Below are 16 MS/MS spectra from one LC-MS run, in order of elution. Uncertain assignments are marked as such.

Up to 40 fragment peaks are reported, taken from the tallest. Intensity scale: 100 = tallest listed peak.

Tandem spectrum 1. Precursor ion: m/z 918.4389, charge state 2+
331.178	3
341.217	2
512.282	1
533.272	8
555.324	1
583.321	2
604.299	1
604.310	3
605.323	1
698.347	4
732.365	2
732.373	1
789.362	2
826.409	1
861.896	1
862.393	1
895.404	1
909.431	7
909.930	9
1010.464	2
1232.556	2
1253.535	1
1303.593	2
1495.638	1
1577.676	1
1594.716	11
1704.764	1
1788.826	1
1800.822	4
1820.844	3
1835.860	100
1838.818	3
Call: IQVGNADQDYQAPSW(ox)K [medium]; alternatively IQVGNADQDYQAP(ox)SWK [very low]
These differ only in where the modification sits.
Precursor neutral mass: 1834.863 Da
Interpreted peaks, assuming the first: y4+ = 533.272 | y5+ = 604.310 | y6+ = 732.365 | y8+ = 1010.464 | y10+ = 1253.535 | y13+ = 1495.638 | y14+ = 1594.716 | y15++ = 861.896 | b3+ = 341.217 | b5+ = 512.282 | b6+ = 583.321 | b7+ = 698.347 | b8+ = 826.409 | b11+ = 1232.556 | b12+ = 1303.593 | y2-H2O+ = 331.178 | y14-NH3+ = 1577.676 | y14-NH3++ = 789.362 | y15-H2O+ = 1704.764 | a6+ = 555.324 | p-H2O++ = 909.431 | p-NH3++ = 909.930 | p+ = 1835.860 | y15++ isotope = 862.393

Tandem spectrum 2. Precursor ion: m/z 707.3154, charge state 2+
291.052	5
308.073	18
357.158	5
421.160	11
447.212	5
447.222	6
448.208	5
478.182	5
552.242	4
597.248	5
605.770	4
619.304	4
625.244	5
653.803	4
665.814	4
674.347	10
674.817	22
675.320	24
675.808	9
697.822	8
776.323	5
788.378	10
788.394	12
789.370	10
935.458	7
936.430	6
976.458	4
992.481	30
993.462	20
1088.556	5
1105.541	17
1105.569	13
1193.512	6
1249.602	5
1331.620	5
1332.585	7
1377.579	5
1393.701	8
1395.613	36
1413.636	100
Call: C(cam)M(ox)LGFNNINDAK with an M+1 precursor [fairly high]
Molecular formula: C58H93N17O20S2
Explained intensity: 38%
Precursor neutral mass: 1412.616 Da (M+1 peak)
Interpreted peaks: y4+ = 447.222 | y6+ = 674.347 | y7+ = 788.394 | y8+ = 935.458 | y9+ = 992.481 | y10+ = 1105.569 | b2+ = 308.073 | b3+ = 421.160 | b4+ = 478.182 | b5+ = 625.244 | y10-NH3+ = 1088.556 | b3-CH4SO+ = 357.158 | p-CH4SO++ = 674.817 | p-H2O++ = 697.822 | p-CH4SO++ isotope = 675.320

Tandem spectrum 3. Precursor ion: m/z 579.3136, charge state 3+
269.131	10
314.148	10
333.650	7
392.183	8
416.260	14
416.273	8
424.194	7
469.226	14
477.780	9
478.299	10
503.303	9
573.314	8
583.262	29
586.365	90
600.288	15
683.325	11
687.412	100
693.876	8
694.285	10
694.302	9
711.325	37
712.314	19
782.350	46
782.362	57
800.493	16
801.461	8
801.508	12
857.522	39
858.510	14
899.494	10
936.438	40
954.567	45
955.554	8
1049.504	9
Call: W(diox)LHNQAPGITGLIQR [fairly high]
Molecular formula: C77H122N24O22
Explained intensity: 72%
Precursor neutral mass: 1734.919 Da
Interpreted peaks: y3+ = 416.260 | y5+ = 586.365 | y6+ = 687.412 | y7+ = 800.493 | y8+ = 857.522 | y9+ = 954.567 | b3+ = 469.226 | b4+ = 583.262 | b5+ = 711.325 | b6+ = 782.362 | b8+ = 936.438 | b9+ = 1049.504 | y13-H2O++ = 693.876 | b2-H2O+ = 314.148 | b5-NH3+ = 694.302 | a5+ = 683.325 | p-H2O+++ = 573.314

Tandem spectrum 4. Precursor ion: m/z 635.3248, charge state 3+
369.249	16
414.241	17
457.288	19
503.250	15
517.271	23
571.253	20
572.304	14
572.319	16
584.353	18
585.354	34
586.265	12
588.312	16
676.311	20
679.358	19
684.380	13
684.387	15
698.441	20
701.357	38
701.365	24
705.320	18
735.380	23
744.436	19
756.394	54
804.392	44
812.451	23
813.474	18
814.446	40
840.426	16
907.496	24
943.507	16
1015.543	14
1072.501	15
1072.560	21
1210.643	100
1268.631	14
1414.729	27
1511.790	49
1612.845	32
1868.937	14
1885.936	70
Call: no peptide assigned
Precursor neutral mass: 1902.953 Da

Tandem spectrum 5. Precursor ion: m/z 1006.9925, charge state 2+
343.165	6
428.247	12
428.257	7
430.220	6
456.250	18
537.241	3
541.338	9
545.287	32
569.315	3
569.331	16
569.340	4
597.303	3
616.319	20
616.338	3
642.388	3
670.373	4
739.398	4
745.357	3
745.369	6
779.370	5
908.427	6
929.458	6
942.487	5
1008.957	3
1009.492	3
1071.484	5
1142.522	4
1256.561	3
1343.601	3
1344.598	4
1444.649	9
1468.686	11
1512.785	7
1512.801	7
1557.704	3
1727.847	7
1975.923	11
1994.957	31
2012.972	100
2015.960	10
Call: GVEGIITSNAYYEAPW(ox)AR [medium]; alternatively GVEGIITSNAYYEAP(ox)WAR [very low]
These differ only in where the modification sits.
Precursor neutral mass: 2011.970 Da
Interpreted peaks, assuming the first: y4+ = 545.287 | y5+ = 616.319 | y6+ = 745.357 | y7+ = 908.427 | y8+ = 1071.484 | y9+ = 1142.522 | y10+ = 1256.561 | y11+ = 1343.601 | y12+ = 1444.649 | y13+ = 1557.704 | y13++ = 779.370 | y15+ = 1727.847 | b4+ = 343.165 | b5+ = 456.250 | b6+ = 569.331 | b7+ = 670.373 | b10+ = 942.487 | b14+ = 1468.686 | y3-H2O+ = 430.220 | b8-H2O+ = 739.398 | a5+ = 428.247 | a6+ = 541.338 | p+ = 2012.972 | y11+ isotope = 1344.598

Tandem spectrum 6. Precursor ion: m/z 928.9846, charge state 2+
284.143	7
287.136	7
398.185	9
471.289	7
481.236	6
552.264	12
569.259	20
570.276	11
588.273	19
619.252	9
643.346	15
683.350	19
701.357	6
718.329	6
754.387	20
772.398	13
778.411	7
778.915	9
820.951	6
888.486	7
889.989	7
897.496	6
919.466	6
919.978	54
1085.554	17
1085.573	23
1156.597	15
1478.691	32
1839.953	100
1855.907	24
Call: W(ox)VNTAIAPM(ox)VVGDNLPK [very low]
Precursor neutral mass: 1855.955 Da
Interpreted peaks: y4+ = 471.289 | y6+ = 643.346 | y10+ = 1085.573 | y11+ = 1156.597 | y15++ = 778.411 | b5+ = 588.273 | b6+ = 701.357 | b7+ = 772.398 | b2-H2O+ = 284.143 | b3-H2O+ = 398.185 | b5-H2O+ = 570.276 | b6-H2O+ = 683.350 | b7-H2O+ = 754.387 | p-H2O++ = 919.978 | NTA internal = 287.136 | y15++ isotope = 778.915

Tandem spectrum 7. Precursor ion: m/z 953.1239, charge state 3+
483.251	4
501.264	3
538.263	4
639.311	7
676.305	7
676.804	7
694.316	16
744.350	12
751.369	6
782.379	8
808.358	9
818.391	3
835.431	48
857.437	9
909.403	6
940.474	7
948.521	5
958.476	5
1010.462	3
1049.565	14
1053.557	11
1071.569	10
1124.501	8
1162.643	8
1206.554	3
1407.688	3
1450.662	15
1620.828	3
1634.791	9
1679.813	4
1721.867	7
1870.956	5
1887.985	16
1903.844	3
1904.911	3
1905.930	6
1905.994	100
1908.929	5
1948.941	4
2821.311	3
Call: FTFAQGVDANN(deam)NAVIAVNTTNPDGSYR [very low]; alternatively FTFAQGVDAN(deam)NNAVIAVNTTNPDGSYR [very low]; alternatively FTFAQGVDANNN(deam)AVIAVNTTNPDGSYR [very low]
These differ only in where the modification sits.
Precursor neutral mass: 2856.350 Da
Interpreted peaks, assuming the first: y6+ = 694.316 | y7+ = 808.358 | y8+ = 909.403 | y9+ = 1010.462 | y10+ = 1124.501 | y13+ = 1407.688 | b7+ = 751.369 | b14+ = 1450.662 | b16+ = 1634.791 | b19+ = 1948.941 | y6-H2O+ = 676.305 | y11-NH3+ = 1206.554

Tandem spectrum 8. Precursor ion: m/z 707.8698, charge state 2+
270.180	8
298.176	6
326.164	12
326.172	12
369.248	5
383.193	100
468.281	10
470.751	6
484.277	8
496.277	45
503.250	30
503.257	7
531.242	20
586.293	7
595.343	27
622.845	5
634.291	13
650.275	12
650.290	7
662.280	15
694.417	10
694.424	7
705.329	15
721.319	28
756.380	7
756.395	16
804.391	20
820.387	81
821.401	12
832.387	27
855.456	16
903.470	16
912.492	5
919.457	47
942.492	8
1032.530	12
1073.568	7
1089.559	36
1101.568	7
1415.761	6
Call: unknown
Precursor neutral mass: 1413.725 Da

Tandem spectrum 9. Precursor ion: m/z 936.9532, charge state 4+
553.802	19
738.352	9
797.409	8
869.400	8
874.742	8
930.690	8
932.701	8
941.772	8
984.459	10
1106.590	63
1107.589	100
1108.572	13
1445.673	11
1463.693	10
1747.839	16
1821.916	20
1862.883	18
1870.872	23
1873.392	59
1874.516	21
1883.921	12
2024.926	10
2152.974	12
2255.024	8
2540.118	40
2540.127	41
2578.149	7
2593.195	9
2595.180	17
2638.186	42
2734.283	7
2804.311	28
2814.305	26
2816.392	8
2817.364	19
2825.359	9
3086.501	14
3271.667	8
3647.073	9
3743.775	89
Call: QAVADALWAAHNGGTPWDYGATNN(deam)GVPVDGPNGVPVR [low]; alternatively QAVADALWAAHNGGTPWDYGATN(deam)NGVPVDGPNGVPVR [very low]
These differ only in where the modification sits.
Precursor neutral mass: 3743.784 Da
Interpreted peaks, assuming the first: y11+ = 1106.590 | y11++ = 553.802 | y19+ = 1883.921 | y29++ = 1445.673 | b15+ = 1463.693 | b19+ = 2024.926 | b21+ = 2152.974 | b25+ = 2540.118 | y26-H2O+ = 2593.195 | p-NH3++++ = 932.701

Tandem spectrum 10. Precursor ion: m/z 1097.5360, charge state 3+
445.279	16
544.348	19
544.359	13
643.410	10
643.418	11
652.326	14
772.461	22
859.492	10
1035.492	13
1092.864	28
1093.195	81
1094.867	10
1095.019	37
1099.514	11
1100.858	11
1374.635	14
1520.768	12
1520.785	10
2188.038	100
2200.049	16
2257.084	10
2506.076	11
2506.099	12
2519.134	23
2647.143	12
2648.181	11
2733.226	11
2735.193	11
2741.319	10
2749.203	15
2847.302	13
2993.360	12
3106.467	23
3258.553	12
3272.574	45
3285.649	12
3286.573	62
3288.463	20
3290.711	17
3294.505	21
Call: no reliable match
Precursor neutral mass: 3289.586 Da

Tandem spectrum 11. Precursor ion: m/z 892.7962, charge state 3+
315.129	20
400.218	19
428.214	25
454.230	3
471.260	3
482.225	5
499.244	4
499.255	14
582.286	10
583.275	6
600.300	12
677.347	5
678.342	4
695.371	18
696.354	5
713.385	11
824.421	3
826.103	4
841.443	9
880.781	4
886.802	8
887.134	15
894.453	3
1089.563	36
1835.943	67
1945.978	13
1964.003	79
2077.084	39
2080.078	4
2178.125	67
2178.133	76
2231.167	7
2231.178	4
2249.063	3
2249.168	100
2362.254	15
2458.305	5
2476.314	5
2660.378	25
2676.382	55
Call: AENIATIQPLITWVDTEH(cam)NAVQR [very low]
Precursor neutral mass: 2675.367 Da
Interpreted peaks: y15+ = 1835.943 | y16+ = 1964.003 | y17+ = 2077.084 | y18+ = 2178.133 | y18++ = 1089.563 | y19+ = 2249.168 | y20+ = 2362.254 | y21+ = 2476.314 | y21+++ = 826.103 | b3+ = 315.129 | b4+ = 428.214 | b5+ = 499.255 | b6+ = 600.300 | b7+ = 713.385 | b8+ = 841.443 | y16-H2O+ = 1945.978 | y19-H2O+ = 2231.167 | y21-H2O+ = 2458.305 | b5-NH3+ = 482.225 | b6-H2O+ = 582.286 | b6-NH3+ = 583.275 | b7-H2O+ = 695.371 | b7-NH3+ = 696.354 | b8-NH3+ = 824.421 | a4+ = 400.218 | a5+ = 471.260 | p-H2O+++ = 886.802 | p+ = 2676.382 | p-H2O+++ isotope = 887.134

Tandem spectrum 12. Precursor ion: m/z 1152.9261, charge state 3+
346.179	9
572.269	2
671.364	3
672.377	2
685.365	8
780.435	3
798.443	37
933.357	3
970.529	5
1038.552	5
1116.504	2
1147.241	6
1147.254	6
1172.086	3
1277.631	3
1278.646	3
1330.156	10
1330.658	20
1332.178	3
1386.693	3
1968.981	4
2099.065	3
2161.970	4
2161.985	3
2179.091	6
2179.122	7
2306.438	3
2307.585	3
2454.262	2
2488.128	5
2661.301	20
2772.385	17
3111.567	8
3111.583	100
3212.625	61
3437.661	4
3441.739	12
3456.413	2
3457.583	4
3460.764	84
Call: MITPELIPSPFAAQGDK(cam)DPIPQTSSTGFANLR [very low]
Precursor neutral mass: 3455.756 Da
Interpreted peaks: y12+ = 1278.646 | y25++ = 1330.156 | y26+ = 2772.385 | y26++ = 1386.693 | y29+ = 3111.567 | y30+ = 3212.625 | b3+ = 346.179 | b5+ = 572.269 | b6+ = 685.365 | b7+ = 798.443 | b18+ = 1968.981 | b20+ = 2179.122 | b7-H2O+ = 780.435 | b25-H2O+ = 2661.301 | p-NH3+++ = 1147.241 | y25++ isotope = 1330.658

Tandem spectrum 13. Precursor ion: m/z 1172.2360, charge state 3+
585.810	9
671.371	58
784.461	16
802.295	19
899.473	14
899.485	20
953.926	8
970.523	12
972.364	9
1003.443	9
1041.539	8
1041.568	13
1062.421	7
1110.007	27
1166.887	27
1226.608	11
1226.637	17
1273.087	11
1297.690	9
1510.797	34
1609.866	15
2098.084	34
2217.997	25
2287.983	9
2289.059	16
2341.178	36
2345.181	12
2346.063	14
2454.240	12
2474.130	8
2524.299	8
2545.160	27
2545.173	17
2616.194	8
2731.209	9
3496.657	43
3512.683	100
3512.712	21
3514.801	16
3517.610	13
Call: SADPQDM(cam)STALGWSTSNVVNVAGQAADLPDAAVAK [very low]; alternatively SADPQD(cam)MSTALGWSTSNVVNVAGQAADLPDAAVAK [very low]; alternatively SAD(cam)PQDMSTALGWSTSNVVNVAGQAADLPDAAVAK [very low]; alternatively (cam)-SADPQDMSTALGWSTSNVVNVAGQAADLPDAAVAK [very low]
These differ only in where the modification sits.
Precursor neutral mass: 3513.686 Da
Interpreted peaks, assuming the first: y7+ = 671.371 | y8+ = 784.461 | y9+ = 899.485 | y10+ = 970.523 | y11+ = 1041.568 | y13+ = 1226.637 | y14+ = 1297.690 | y16+ = 1510.797 | y17+ = 1609.866 | y22+ = 2098.084 | y24+ = 2341.178 | y25+ = 2454.240 | b7+ = 802.295 | b21+ = 2217.997 | b22+ = 2289.059 | b23+ = 2346.063 | b24+ = 2474.130 | b25+ = 2545.160 | b26+ = 2616.194 | b27+ = 2731.209 | b9-H2O+ = 972.364

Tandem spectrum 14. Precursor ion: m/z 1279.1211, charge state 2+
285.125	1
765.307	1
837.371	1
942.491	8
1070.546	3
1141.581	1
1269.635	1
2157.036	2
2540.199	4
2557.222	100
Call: STNVSN(deam)NFGSFLFAGAPLDNDQIK [very low]; alternatively STNVSNN(deam)FGSFLFAGAPLDNDQIK [very low]; alternatively STNVSNNFGSFLFAGAPLDNDQIK with an M+1 precursor [very low]
Precursor neutral mass: 2556.228 Da
Interpreted peaks, assuming the first: y8+ = 942.491 | y10+ = 1070.546 | y11+ = 1141.581 | p+ = 2557.222

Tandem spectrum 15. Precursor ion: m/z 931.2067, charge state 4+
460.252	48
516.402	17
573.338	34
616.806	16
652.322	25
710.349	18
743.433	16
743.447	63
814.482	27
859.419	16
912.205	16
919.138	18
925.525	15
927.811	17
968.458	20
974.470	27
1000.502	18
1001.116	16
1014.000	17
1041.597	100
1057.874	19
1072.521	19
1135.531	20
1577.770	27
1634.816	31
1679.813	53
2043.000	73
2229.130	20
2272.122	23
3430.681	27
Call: TYGFLNDPNLPAFQTPPSQGW(ox)STADWAGIIGDIR [very low]; alternatively TYGFLNDPNLPAFQTPPSQGWSTADW(ox)AGIIGDIR [very low]
These differ only in where the modification sits.
Precursor neutral mass: 3720.798 Da
Interpreted peaks, assuming the first: y4+ = 460.252 | y5+ = 573.338 | y7+ = 743.447 | y8+ = 814.482 | y19+ = 2043.000 | y20++ = 1072.521 | y21+ = 2272.122 | b10+ = 1135.531 | b15+ = 1679.813

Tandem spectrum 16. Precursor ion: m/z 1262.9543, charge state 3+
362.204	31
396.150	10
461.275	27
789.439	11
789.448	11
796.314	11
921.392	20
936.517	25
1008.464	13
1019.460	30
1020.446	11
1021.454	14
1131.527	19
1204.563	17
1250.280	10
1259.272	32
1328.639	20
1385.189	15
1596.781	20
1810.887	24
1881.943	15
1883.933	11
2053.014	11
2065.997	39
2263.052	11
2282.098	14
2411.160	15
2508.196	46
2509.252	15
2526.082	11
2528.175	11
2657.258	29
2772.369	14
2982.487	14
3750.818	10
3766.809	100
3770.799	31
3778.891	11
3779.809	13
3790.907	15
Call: NQEPEDALVLFVEDVNAAVDGSTDGGSVFSQLVQSK with a sodium ion in place of a proton (+21.982 Da); the site is not settled [low]
Precursor neutral mass: 3785.841 Da
Interpreted peaks: y3+ = 362.204 | y4+ = 461.275 | y7+ = 789.448 | y8+ = 936.517 | y16+ = 1596.781 | y18+ = 1810.887 | y19+ = 1881.943 | y25+ = 2509.252 | y26++ = 1328.639 | y27++ = 1385.189 | b10+ = 1131.527 | y23-H2O+ = 2263.052

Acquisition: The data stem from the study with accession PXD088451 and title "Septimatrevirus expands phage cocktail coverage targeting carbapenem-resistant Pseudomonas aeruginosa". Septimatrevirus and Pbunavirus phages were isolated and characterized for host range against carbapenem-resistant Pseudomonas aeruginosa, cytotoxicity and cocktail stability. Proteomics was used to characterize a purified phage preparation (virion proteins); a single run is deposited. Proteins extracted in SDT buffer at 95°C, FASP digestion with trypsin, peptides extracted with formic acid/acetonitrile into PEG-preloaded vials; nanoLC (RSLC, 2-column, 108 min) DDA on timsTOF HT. The proteins were cleaved with trypsin. Mass spectrometer: timsTOF HT.